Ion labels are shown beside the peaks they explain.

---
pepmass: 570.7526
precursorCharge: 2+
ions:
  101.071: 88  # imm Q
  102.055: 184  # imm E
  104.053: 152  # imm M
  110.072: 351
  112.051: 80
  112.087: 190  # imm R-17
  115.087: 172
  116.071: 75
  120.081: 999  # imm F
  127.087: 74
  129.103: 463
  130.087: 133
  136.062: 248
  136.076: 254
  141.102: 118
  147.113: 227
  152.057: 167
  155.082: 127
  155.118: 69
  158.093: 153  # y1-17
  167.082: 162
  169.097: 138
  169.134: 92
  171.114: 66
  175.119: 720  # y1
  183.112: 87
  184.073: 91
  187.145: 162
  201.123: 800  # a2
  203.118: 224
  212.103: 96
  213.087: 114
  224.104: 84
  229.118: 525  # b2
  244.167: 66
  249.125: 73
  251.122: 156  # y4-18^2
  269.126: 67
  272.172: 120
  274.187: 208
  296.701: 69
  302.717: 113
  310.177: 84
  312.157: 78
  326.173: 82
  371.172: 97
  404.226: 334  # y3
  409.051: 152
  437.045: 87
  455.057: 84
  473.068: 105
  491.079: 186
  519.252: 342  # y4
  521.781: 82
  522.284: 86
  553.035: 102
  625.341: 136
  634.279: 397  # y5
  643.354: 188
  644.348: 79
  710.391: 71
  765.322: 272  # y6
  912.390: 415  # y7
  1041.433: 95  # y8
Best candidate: VEFMDDQTR
Posterior probability: 0.99
Molecular formula: C47H73N13O18S; Precursor mass error: -0.9 ppm; Bonds covered: 7 of 8; Taxon: Neurospora crassa; Residues the ladder does not order: Q7-T8

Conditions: Source organism: Neurospora crassa. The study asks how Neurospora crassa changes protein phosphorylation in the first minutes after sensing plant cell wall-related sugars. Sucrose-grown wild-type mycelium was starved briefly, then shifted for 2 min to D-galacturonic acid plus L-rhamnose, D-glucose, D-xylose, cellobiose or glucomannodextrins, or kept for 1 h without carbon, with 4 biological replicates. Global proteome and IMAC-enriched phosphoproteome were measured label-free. Experimental condition: strain: FGSC 2489; genotype: wild type; medium: Vogel's salts, pre-grown on 2% sucrose; treatment: glucomannodextrins; dose: 2 mM; time: 2 minute; extract: IMAC phosphopeptide enrichment. The sample was digested using trypsin. Spectra were acquired on Q Exactive.